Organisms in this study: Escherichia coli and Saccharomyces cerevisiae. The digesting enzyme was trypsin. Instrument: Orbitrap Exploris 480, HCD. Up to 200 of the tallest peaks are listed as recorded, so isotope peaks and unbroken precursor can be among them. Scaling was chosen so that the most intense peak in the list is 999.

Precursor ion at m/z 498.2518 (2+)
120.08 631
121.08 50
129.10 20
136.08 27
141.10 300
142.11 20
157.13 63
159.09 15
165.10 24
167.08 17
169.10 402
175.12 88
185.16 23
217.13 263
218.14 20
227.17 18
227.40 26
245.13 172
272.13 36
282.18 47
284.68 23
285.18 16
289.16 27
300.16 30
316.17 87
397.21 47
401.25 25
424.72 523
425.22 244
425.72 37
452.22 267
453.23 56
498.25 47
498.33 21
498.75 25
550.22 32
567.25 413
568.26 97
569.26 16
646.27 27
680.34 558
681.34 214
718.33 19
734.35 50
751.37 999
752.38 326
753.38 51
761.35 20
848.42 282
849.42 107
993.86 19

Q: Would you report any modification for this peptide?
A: The answer is no.

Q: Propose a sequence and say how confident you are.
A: FPAIDYNR
Match confidence: 99%

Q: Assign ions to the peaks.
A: 120.08 F immonium, 121.08 F immonium M+1, 136.08 Y immonium, 141.10 internal-PA-CO, 142.11 internal-PA-CO M+1, 169.10 internal-PA, 175.12 y1, 217.13 a2, 218.14 a2 M+1, 245.13 b2, 272.13 y2-NH3, 282.18 internal-PAI, 289.16 y2, 316.17 b3, 397.21 internal-PAID, 424.72 y7(2+), 425.22 y7(2+) M+1, 425.72 y7(2+) M+2, 452.22 y3, 453.23 y3 M+1, 498.25 precursor(2+), 498.75 precursor(2+) M+1, 550.22 y4-NH3, 567.25 y4, 568.26 y4 M+1, 680.34 y5, 681.34 y5 M+1, 734.35 y6-NH3, 751.37 y6, 752.38 y6 M+1, 753.38 y6 M+2, 848.42 y7, 849.42 y7 M+1

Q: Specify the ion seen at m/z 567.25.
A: The ion observed at m/z 567.25 is y4. It represents the last 4 residues (DYNR), charge 1+.

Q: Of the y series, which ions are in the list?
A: y1, y2, y3, y4, y5, y6 and y7.